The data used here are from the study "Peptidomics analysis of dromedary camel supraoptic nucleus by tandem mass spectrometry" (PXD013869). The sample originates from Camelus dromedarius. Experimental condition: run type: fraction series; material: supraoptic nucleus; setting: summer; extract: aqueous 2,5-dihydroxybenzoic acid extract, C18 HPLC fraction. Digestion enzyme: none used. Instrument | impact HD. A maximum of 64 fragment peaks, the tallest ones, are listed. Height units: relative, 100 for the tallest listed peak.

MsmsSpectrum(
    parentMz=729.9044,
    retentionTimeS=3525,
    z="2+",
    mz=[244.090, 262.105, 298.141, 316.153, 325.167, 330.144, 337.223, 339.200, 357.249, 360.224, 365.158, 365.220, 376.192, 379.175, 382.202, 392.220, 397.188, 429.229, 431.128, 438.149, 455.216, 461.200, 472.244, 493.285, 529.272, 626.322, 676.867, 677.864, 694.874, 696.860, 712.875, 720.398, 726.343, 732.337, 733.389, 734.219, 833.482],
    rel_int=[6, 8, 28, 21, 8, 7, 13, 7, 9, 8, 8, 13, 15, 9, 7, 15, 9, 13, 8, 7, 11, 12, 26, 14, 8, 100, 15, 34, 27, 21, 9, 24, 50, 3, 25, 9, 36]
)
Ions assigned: 244.090 -> y2-H2O, 262.105 -> y2, 298.141 -> b3-H2O, 316.153 -> b3, 339.200 -> internal PLQ, 365.220 -> internal LPGP, 455.216 -> y4-NH3, 472.244 -> y4, 493.285 -> internal PGPLQ, 626.322 -> y6, 720.398 -> b6, 833.482 -> b7
Rank 1: DTVIKYLPGPLQD - 50% or DTVLKYLPGPLQD - 50%